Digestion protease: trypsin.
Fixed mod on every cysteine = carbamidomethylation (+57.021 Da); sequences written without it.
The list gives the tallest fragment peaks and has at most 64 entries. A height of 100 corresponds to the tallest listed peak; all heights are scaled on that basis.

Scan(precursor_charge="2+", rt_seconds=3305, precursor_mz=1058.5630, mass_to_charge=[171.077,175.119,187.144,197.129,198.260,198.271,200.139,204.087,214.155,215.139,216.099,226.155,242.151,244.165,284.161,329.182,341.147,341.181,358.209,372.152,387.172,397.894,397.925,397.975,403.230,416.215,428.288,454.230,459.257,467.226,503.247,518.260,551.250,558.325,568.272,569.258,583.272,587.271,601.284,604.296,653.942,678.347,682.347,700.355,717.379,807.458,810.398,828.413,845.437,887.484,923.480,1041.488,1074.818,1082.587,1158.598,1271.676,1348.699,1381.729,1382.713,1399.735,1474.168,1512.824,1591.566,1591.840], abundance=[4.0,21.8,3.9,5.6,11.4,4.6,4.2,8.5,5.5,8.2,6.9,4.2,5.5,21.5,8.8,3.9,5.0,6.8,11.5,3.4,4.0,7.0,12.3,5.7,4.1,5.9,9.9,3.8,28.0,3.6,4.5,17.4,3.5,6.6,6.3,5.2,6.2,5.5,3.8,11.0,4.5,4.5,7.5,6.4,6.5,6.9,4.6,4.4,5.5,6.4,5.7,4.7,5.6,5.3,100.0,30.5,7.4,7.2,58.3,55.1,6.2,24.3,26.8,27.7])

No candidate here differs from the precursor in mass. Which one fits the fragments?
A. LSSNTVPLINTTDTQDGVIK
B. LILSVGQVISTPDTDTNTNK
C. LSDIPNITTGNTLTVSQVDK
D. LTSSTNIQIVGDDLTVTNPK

D

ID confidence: very high
What each peak is:
* 244.165 = y2
* 358.209 = y3
* 459.257 = y4
* 558.325 = y5
* 887.484 = y8
* 1158.598 = y11
* 1271.676 = y12
* 1399.735 = y13
* 1512.824 = y14
* 215.139 = b2
* 604.296 = b6
* 717.379 = b7
* 845.437 = b8
* 226.155 = y2-18
* 341.181 = y3-17
* 1381.729 = y13-18
* 1382.713 = y13-17
* 197.129 = b2-18
* 284.161 = b3-18
* 587.271 = b6-17
* 700.355 = b7-17
* 828.413 = b8-17
* 187.144 = a2
* 214.155 = IQ-28 internal
* 216.099 = TN internal
* 242.151 = IQ internal
* 329.182 = TNI internal
* 416.215 = STNI internal